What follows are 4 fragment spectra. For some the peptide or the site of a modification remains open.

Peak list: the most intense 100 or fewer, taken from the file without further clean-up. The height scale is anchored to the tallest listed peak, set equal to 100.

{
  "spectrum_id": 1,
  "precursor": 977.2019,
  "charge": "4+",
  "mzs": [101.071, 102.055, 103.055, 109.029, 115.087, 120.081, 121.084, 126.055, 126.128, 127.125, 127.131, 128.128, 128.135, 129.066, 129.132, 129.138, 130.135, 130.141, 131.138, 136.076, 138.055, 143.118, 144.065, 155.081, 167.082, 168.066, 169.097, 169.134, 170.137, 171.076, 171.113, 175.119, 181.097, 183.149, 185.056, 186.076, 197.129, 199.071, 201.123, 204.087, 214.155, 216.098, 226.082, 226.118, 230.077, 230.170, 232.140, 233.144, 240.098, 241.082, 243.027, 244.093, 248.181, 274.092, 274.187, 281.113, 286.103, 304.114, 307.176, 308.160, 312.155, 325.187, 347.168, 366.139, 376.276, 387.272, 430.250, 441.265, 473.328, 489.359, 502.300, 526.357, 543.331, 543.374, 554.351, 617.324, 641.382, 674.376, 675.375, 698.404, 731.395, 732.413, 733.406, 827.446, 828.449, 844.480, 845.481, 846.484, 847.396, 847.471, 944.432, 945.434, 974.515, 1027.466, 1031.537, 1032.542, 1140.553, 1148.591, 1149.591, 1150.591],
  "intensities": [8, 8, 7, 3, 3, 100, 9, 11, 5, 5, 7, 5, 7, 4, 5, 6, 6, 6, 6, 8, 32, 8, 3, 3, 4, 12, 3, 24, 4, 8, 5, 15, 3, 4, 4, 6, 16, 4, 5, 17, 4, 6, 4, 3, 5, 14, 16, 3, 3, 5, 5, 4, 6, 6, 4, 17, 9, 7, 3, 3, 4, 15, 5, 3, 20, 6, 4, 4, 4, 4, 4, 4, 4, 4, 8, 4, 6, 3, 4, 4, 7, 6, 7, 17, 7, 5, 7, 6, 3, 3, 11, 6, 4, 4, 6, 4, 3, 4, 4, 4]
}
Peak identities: -
Candidate: no confident match
Precursor neutral mass: 3904.778 Da

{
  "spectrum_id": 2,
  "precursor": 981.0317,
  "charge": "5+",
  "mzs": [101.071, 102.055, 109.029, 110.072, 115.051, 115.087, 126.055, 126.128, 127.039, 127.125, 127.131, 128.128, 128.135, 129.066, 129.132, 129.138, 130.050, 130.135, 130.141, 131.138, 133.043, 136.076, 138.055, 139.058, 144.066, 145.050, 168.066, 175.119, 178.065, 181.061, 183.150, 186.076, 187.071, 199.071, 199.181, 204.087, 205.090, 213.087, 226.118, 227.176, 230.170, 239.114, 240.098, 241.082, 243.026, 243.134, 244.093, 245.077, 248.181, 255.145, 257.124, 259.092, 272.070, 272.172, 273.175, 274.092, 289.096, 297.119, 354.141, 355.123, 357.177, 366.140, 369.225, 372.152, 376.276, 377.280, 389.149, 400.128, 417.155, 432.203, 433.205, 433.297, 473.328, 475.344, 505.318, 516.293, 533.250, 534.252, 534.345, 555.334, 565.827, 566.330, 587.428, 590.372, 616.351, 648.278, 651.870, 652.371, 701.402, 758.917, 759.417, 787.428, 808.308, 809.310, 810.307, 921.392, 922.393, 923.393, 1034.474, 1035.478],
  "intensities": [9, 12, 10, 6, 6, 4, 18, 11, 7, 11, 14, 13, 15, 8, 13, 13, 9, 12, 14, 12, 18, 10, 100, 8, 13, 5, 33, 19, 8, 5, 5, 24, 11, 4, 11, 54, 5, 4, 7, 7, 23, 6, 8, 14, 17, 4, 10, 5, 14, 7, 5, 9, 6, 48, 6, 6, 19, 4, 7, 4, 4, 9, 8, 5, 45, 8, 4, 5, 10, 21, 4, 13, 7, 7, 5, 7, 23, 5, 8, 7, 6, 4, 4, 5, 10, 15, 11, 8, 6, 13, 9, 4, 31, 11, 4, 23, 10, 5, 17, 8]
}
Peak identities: -
Candidate: unknown
Precursor neutral mass: 4900.122 Da

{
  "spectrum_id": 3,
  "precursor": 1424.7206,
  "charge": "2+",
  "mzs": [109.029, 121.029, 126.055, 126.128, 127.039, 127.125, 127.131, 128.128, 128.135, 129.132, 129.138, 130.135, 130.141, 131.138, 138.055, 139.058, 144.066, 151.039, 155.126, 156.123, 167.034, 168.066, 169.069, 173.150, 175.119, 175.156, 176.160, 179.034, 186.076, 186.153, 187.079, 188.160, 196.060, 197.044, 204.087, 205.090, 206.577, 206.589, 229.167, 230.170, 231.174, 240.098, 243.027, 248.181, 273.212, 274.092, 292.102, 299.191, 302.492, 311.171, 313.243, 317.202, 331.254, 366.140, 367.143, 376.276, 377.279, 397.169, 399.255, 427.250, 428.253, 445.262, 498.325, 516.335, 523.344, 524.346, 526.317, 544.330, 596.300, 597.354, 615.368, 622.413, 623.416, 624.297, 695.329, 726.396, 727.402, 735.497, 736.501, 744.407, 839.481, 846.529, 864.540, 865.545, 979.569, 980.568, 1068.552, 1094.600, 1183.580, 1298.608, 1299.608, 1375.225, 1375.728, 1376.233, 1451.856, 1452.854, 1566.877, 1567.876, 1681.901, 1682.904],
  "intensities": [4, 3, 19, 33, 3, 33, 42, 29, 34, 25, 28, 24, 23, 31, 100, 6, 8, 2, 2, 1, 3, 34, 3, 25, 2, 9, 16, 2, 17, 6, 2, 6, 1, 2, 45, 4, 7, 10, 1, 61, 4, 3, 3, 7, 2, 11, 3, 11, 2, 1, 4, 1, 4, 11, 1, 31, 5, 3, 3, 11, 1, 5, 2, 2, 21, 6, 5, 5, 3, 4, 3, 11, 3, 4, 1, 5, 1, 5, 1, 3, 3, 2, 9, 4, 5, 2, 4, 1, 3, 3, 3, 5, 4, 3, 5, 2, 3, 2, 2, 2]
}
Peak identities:
126.128,reporter ion
127.125,reporter ion
127.131,reporter ion
128.128,reporter ion
128.135,reporter ion
129.132,reporter ion
129.138,reporter ion
130.135,reporter ion
130.141,reporter ion
131.138,reporter ion
230.170,whole tag
231.174,whole tag isotope
376.276,y1
377.279,y1 isotope
397.169,b1
427.250,b2-H3PO4
428.253,b2-H3PO4 isotope
523.344,y2
524.346,y2 isotope
526.317,b3-H3PO4
596.300,a3
597.354,b4-H3PO4
622.413,y3
623.416,y3 isotope
624.297,b3
695.329,b4
726.396,b5-H3PO4
727.402,b5-H3PO4 isotope
735.497,y4
736.501,y4 isotope
839.481,b6-H3PO4
846.529,y5-H2O
864.540,y5
865.545,y5 isotope
979.569,y6
980.568,y6 isotope
1068.552,b8-H3PO4
1094.600,y7
1183.580,b9-H3PO4
1298.608,b10-H3PO4
1299.608,b10-H3PO4 isotope
1375.225,parent-H3PO4++
1375.728,parent-H3PO4++ isotope
1376.233,parent-H3PO4++ 2nd isotope
1451.856,y8
1452.854,y8 isotope
1566.877,y9
1567.876,y9 isotope
1681.901,y10
1682.904,y10 isotope
Candidate: (+229.16)-S(+79.97)QVAELNDDDK(+229.16)DDEIVFK(+229.16) as its M+1 isotope
Confidence: 99%
Theoretical neutral mass: 2846.4195 Da
Backbone bonds with an ion: 13 of 17
Source protein: MKI67 FHA domain-interacting nucleolar phosphoprotein (NIFK, Q9BYG3)
Precursor neutral mass: 2847.427 Da (M+1 peak)

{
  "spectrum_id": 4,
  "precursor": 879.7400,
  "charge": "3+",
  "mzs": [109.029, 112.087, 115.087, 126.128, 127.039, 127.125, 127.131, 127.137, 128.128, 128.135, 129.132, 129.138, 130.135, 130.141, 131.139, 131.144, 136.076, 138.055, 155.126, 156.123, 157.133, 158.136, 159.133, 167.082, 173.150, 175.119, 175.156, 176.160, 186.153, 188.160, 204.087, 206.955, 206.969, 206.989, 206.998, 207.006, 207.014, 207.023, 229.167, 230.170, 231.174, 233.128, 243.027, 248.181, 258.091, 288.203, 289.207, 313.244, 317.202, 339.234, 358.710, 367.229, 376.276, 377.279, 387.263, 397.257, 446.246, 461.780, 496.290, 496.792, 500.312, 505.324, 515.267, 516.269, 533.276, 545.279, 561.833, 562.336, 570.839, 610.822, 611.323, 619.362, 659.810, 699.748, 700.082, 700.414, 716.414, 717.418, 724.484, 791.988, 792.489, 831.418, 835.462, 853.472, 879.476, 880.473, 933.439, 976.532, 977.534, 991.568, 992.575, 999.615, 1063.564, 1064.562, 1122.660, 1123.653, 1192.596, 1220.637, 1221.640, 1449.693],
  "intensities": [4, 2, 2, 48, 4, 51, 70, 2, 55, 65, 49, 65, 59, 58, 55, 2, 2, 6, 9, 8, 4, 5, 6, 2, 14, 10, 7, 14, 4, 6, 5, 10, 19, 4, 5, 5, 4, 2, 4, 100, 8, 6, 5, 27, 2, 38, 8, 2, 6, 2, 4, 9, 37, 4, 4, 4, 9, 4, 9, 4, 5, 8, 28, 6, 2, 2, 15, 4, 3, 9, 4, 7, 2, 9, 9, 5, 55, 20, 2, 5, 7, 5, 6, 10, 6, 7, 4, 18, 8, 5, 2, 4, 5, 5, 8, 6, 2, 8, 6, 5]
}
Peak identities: -
Candidate: no reliable match
Precursor neutral mass: 2636.198 Da

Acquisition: The biological source of the sample is Homo sapiens. Cells digested with trypsin, TMT-labelled, phosphopeptide-enriched and fractionated; LC-MS/MS on a Q Exactive. Instrument for these spectra: Q Exactive.